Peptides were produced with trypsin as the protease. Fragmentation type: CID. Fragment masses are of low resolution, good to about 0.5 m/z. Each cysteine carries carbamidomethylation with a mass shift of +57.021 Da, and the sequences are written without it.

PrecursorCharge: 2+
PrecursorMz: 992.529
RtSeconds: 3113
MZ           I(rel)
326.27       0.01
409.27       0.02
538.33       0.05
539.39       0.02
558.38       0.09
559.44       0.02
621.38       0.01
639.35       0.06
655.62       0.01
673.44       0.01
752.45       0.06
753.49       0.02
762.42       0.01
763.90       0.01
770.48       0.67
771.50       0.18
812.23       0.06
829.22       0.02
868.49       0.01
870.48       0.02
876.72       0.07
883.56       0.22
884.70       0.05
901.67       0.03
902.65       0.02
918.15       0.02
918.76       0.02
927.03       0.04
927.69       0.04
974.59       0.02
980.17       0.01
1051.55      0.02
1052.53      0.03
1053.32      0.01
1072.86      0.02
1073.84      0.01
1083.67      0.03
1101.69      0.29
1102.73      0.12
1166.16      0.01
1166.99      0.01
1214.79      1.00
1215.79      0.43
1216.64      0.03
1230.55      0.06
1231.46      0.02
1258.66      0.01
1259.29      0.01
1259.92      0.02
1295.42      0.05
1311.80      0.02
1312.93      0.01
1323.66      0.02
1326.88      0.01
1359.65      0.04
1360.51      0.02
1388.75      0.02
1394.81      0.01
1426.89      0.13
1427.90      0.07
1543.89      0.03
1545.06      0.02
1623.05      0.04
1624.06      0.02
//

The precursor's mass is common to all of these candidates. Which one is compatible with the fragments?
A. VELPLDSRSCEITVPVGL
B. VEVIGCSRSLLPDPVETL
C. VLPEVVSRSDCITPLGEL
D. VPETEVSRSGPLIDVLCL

Option: B; peptide: VEVIGCSRSLLPDPVETL. Matched b and y fragment ions: 2 for A, 18 for B, 4 for C and 4 for D.

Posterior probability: 99%
Marked peaks: y5 558.38, y5+i 559.44, y6 673.44, y7-18 752.45, y7 770.48, y7+i 771.50, y15^2 829.22, b16^2 876.72, y8 or b8-18 883.56, b8 901.67, b8+i 902.65, b17^2 927.03, b10 1101.69, b10+i 1102.73, b11 1214.79, b11+i 1215.79, b12 1311.80, b12+i 1312.93, b13 1426.89, b13+i 1427.90, y14 1543.89, y14+i 1545.06, b15 1623.05, b15+i 1624.06